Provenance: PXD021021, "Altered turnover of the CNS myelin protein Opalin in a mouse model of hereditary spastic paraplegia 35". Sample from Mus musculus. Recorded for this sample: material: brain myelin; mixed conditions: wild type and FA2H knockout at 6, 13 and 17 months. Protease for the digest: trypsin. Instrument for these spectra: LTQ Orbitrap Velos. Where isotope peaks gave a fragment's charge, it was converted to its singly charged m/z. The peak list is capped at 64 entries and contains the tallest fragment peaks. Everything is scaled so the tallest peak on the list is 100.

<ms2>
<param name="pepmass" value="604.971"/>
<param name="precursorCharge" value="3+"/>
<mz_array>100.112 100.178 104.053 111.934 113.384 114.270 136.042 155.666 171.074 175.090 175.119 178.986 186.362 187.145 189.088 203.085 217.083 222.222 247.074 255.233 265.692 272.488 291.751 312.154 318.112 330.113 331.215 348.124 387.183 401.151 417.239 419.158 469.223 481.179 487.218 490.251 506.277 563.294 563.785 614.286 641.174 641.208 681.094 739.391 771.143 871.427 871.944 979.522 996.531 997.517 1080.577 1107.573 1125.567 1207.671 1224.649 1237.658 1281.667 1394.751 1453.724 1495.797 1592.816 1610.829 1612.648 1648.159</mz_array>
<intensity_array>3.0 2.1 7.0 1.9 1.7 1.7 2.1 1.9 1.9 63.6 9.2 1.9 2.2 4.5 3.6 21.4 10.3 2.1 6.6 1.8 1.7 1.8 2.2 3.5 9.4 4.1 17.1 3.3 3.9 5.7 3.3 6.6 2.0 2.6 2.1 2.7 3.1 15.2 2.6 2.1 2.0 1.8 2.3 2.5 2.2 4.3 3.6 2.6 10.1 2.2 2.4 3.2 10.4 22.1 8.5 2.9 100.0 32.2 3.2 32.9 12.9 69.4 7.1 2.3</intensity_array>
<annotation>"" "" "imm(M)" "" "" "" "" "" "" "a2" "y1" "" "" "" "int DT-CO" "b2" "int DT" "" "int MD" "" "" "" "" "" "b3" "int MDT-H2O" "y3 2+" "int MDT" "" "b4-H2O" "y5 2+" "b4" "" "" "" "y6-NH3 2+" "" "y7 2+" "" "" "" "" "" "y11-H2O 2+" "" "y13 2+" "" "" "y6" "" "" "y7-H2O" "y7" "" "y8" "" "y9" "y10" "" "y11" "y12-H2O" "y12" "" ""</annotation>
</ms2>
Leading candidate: AMDTLGVEYGDK[TMT6plex]ER (firm, 99%)
Chemical formula: C74[13C]4H126N19[15N]O27S | Calculated monoisotopic mass: 1811.8927 Da | Explained intensity: 81% | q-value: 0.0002 | Taxon: Mus musculus | Measured neutral mass: 1811.891 Da